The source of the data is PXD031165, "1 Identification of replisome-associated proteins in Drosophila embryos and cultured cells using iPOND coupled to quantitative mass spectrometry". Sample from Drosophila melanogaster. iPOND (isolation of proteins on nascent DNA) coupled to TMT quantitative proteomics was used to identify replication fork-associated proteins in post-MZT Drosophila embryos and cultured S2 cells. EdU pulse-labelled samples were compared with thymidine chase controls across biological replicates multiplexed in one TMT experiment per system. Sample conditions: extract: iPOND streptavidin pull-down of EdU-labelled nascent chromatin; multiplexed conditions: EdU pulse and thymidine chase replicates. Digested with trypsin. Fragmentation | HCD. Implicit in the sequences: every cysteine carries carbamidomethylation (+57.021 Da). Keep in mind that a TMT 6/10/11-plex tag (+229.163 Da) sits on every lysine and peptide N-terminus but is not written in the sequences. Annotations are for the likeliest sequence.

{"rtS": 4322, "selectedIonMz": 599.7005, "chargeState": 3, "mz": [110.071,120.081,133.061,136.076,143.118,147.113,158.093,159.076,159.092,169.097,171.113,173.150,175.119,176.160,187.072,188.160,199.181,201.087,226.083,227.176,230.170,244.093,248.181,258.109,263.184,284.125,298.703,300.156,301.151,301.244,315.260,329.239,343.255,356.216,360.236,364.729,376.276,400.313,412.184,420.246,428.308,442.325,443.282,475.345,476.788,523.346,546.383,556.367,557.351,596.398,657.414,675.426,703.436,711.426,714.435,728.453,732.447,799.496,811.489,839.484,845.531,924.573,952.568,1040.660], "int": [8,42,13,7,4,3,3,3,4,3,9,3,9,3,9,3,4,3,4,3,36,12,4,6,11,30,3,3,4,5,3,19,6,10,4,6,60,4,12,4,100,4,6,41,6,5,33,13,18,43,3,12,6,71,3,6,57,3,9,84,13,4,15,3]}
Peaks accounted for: 428.31 = b_2; 839.48 = b_6; 711.43 = b_5; 376.28 = y_1; 732.45 = y_5; 596.40 = b_4; 475.35 = y_2; 230.17 = intact tag; 546.38 = y_3; 284.13 = internal PAD; 329.24 = b_1; 952.57 = b_7; 845.53 = y_6; 675.43 = y_4; 244.09 = internal DQ; 412.18 = internal PADQ; 171.11 = internal LG; 811.49 = a_6; 187.07 = internal AD; 258.11 = internal GEA; 301.24 = a_1; 924.57 = a_7; 143.12 = internal LG-CO; 199.18 = internal LL-CO; 400.31 = a_2; 201.09 = internal EA; 300.16 = internal LGE; 169.10 = internal PA; 227.18 = internal LL; 657.41 = y_4-H2O; 714.44 = y_5-H2O; 159.08 = internal AD-CO
Likeliest peptide: VVPADQLLGEAVK
Assignment confidence: firm, 99%
Lower-ranked matches: none found
Chemical formula: C76[13C]8H143N17[15N]2O23
Bond coverage: 11 of 12
Taxon: Drosophila melanogaster
Neutral mass: 1796.080 Da